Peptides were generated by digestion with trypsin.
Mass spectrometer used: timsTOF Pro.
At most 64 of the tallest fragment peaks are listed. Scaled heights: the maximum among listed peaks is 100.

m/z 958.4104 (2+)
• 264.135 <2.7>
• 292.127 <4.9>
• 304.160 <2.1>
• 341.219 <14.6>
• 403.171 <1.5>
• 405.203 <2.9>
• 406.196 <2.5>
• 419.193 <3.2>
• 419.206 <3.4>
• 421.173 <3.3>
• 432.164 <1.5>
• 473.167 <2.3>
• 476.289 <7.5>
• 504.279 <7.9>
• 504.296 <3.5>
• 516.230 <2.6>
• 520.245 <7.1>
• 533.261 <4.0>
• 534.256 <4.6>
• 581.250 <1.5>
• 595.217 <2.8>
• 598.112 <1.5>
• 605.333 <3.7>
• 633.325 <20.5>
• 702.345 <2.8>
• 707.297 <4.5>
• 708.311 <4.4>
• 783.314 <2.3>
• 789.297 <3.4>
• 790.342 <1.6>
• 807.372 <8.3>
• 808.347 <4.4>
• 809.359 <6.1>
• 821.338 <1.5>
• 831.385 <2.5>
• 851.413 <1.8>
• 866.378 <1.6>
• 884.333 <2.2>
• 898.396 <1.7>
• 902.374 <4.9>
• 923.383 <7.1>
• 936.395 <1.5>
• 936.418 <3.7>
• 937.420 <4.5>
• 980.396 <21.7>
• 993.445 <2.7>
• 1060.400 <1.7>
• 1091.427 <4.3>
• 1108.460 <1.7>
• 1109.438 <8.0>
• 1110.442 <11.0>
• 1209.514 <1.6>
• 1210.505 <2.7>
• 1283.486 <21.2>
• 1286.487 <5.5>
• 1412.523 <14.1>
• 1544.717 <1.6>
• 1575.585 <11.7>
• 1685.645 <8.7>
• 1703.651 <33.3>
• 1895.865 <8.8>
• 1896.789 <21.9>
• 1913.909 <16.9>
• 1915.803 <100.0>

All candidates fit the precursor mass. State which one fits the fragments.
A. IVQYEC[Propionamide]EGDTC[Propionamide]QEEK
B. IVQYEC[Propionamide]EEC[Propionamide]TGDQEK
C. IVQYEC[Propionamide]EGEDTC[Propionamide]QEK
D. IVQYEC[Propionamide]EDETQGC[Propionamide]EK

Option: A; peptide: IVQYEC[Propionamide]EGDTC[Propionamide]QEEK. Ion types: b and y; matched: 19 for A, 11 for B, 13 for C and 11 for D.

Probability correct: 99%
Assignments: 264.135 (int(QY-CO)); 292.127 (int(QY)); 341.219 (b3); 405.203 (y3); 421.173 (int(QYE)); 476.289 (a4); 504.279 (b4); 516.230 (y4-NH3); 533.261 (y4); 595.217 (int(QYEC[Propionamide])); 605.333 (a5); 633.325 (b5); 707.297 (y5); 790.342 (b6-NH3); 807.372 (b6); 808.347 (y6); 923.383 (y7); 936.418 (b7); 980.396 (y8); 993.445 (b8); 1091.427 (b9-NH3); 1108.460 (b9); 1109.438 (y9); 1110.442 (y9 13C); 1209.514 (b10); 1283.486 (y10); 1412.523 (y11); 1575.585 (y12); 1685.645 (y13-H2O); 1703.651 (y13); 1915.803 (prec)